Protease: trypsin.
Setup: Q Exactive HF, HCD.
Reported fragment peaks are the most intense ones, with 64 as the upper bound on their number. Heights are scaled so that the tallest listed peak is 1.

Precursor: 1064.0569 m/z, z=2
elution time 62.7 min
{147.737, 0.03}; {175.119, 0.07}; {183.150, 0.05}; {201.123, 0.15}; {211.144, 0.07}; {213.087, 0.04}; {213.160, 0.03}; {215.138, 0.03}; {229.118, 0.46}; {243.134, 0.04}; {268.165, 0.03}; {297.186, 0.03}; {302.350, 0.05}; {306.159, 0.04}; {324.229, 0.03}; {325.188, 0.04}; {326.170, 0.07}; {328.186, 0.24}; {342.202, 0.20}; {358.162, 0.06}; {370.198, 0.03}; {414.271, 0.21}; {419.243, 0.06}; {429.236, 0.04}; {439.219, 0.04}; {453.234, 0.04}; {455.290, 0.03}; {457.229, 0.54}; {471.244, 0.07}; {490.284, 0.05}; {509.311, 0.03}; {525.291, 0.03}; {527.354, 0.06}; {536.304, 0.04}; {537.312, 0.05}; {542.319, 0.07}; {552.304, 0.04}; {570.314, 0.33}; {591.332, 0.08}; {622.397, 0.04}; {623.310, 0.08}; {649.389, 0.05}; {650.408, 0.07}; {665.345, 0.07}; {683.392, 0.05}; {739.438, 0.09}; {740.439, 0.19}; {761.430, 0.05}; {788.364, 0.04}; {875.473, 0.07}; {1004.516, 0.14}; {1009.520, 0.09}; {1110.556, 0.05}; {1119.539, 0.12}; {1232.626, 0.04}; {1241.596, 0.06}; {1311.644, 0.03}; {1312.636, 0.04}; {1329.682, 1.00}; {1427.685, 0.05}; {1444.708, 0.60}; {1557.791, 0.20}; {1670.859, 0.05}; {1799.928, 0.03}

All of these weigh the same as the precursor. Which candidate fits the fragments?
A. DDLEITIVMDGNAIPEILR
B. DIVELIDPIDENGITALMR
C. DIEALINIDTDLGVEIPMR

Which one? B, DIVELIDPIDENGITALMR.

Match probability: 0.99
Peak annotations: y1 175.119 | y2 306.159 | y3 419.243 | y4 490.284 | y5 591.332 | y7 761.430 | y8 875.473 | y9 1004.516 | y10 1119.539 | y11 1232.626 | y12 1329.682 | y12^2 665.345 | y13 1444.708 | y14 1557.791 | y15 1670.859 | y16 1799.928 | b2 229.118 | b3 328.186 | b4 457.229 | b5 570.314 | b6 683.392 | y13-NH3 1427.685 | b4-H2O 439.219 | b5-H2O 552.304 | a2 201.123 | a4 429.236 | a5 542.319 | internal PI-CO 183.150 | internal PI 211.144 | internal DP 213.087 | internal IV 213.160 | internal IT 215.138 | internal EL 243.134 | internal IDP 326.170 | internal IVE 342.202 | internal IDE 358.162 | internal ELID 471.244